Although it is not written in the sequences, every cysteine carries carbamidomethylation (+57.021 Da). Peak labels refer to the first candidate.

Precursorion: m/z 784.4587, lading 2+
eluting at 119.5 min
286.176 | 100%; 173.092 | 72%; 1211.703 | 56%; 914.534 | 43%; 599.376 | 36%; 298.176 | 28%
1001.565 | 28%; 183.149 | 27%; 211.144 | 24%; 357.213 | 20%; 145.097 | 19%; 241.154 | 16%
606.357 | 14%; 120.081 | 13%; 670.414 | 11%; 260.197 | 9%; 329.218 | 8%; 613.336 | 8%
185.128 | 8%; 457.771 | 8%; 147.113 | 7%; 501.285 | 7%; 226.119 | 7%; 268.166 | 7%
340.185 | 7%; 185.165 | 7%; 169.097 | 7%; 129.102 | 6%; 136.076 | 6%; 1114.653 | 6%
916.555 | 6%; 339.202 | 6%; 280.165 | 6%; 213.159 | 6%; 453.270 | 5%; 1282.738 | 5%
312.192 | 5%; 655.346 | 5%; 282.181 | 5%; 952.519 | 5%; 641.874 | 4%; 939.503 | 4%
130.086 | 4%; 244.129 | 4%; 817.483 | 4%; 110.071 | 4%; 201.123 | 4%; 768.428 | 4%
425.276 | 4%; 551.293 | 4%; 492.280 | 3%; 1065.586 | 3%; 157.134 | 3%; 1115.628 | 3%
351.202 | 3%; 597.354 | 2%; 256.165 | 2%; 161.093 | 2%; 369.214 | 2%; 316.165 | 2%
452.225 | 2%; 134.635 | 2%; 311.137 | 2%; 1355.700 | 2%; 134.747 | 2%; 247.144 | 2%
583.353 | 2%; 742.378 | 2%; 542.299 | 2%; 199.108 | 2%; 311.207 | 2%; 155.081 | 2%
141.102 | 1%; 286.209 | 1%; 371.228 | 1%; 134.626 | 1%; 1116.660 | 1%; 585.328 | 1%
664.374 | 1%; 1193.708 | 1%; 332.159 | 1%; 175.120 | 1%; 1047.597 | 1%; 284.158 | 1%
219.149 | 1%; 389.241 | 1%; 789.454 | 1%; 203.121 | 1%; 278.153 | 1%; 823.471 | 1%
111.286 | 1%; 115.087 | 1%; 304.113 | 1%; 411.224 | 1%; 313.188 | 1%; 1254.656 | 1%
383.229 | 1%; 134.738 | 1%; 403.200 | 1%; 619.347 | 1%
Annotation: 120.081 is imm. F; 129.102 is y(1)-H2O; 130.086 is y(1)-NH3; 141.102 is internal AP-CO; 145.097 is a(2); 147.113 is y(1); 155.081 is b(2)-H2O; 157.134 is internal AL-CO; 169.097 is internal AP; 173.092 is b(2); 183.149 is internal PL-CO; 185.128 is internal AL; 201.123 is internal LS; 211.144 is internal PL; 256.165 is internal ALA; 260.197 is y(2); 268.166 is b(3)-H2O; 280.165 is internal PLS-H2O; 282.181 is internal LAP; 286.176 is b(3); 298.176 is internal PLS; 316.165 is internal PFA; 329.218 is a(4); 332.159 is internal SPF; 339.202 is b(4)-H2O; 340.185 is internal PLE; 357.213 is b(4); 369.214 is internal APLS; 371.228 is y(3)-H2O; 389.241 is y(3); 403.200 is internal SPFA; 411.224 is internal APLE; 453.270 is internal PLEI; 457.771 is y(8)++; 492.280 is y(9)-H2O++; 501.285 is y(9)++; 542.299 is internal PLSPF; 597.354 is y(11)-H2O++; 599.376 is y(5); 606.357 is y(11)++; 613.336 is internal PLSPFA; 641.874 is y(12)++; 655.346 is internal PFAPLE; 670.414 is y(6); 817.483 is y(7); 914.534 is y(8); 1001.565 is y(9); 1114.653 is y(10); 1211.703 is y(11); 1282.738 is y(12)
Match: TALAPLSPFAPLEIK
Confidence: 99%
Theoretical neutral mass: 1566.9021 Da
Matched intensity: 83%
Bonds covered: 12 of 14
Protein: RRM domain-containing protein (NEMVEDRAFT_v1g54798, A7SIE8)
Species: Nematostella vectensis
Measured neutral mass: 1566.903 Da
Order taken from the database: T1-A2, P11-L12

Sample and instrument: The sample material stems from Nematostella vectensis. Peptides were generated by digestion with trypsin. Instrument: Q Exactive, HCD.